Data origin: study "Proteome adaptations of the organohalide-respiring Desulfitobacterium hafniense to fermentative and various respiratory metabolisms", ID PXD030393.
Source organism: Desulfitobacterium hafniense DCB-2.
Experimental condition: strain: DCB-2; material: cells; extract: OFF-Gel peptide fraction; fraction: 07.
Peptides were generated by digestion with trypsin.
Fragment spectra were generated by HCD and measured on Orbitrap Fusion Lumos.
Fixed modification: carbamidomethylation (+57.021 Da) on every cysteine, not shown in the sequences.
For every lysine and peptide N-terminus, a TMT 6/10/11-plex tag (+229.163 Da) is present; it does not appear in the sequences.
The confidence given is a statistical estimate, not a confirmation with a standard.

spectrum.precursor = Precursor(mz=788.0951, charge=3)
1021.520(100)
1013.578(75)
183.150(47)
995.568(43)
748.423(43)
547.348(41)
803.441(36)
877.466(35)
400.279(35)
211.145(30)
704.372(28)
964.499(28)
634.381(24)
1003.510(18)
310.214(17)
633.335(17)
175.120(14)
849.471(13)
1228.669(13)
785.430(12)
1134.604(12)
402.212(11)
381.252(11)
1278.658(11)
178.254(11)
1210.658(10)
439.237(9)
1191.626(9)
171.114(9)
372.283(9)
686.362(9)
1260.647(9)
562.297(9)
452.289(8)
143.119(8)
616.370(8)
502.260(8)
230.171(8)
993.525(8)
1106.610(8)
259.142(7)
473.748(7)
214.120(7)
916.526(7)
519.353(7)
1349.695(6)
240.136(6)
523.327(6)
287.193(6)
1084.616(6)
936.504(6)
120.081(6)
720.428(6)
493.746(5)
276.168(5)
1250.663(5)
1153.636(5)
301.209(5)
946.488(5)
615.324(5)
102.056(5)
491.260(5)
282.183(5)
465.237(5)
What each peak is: none
Shortlist: no peptide assigned
Measured neutral mass: 2361.263 Da